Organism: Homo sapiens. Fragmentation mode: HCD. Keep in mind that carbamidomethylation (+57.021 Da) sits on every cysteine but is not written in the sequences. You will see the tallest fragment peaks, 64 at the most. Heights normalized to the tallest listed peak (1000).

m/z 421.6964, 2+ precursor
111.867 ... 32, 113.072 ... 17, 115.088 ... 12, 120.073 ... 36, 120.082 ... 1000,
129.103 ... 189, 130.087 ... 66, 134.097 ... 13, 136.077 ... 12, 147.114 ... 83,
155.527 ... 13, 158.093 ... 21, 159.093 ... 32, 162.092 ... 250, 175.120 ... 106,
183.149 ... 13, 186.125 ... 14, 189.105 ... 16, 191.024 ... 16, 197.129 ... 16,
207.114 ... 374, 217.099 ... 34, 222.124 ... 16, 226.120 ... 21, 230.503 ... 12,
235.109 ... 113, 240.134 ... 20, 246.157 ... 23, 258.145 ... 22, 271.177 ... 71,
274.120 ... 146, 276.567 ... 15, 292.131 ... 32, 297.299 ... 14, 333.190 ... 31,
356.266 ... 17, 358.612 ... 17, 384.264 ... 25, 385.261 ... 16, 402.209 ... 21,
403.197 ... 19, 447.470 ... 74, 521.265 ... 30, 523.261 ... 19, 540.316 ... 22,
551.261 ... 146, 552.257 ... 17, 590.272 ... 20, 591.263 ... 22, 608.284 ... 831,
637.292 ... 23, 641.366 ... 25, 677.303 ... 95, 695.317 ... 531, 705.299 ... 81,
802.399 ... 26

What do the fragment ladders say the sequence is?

The precursor ion at m/z 421.6964 carries charge 2+, so its neutral mass is 841.378 Da.

y ladder as read from the C-terminus, with water plus a proton (19.018) as the base:
y1 175.120: +156.102 = R
y2 246.157: +71.037 = A
y3 333.190: +87.033 = S
y5 551.261: +218.071 = possibly A + M(+15.99), or M + S
y6 608.284: +57.023 = G
y7 695.317: +87.033 = S
Step from the final y ion to the whole peptide (MH+): 147.07 = F

Here is the b series, read from the N-terminus and starting from a proton (1.007):
b2 235.109: +234.102 = possibly A + Y, or F + S, or H + P
b3 292.131: +57.022 = G

These singly charged ions give only part of the sequence: FSG<gap 218.071>SAR.

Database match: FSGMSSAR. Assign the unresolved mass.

218.071 = MS (calculated 218.073)
Total: 841.375 Da calculated, 841.378 Da from the precursor.

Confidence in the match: confident
What each peak is:
Imm-F: 120.082
y6: 608.284
y7: 695.317
a2: 207.114
b3-H2O: 274.120
y5: 551.261
b2: 235.109
y1: 175.120
y7-H2O: 677.303
b2-H2O: 217.099
b3: 292.131
y3: 333.190
y2: 246.157
y6-NH3: 591.263
y1-NH3: 158.093
y4-H2O: 402.209
y6-H2O: 590.272
y4-NH3: 403.197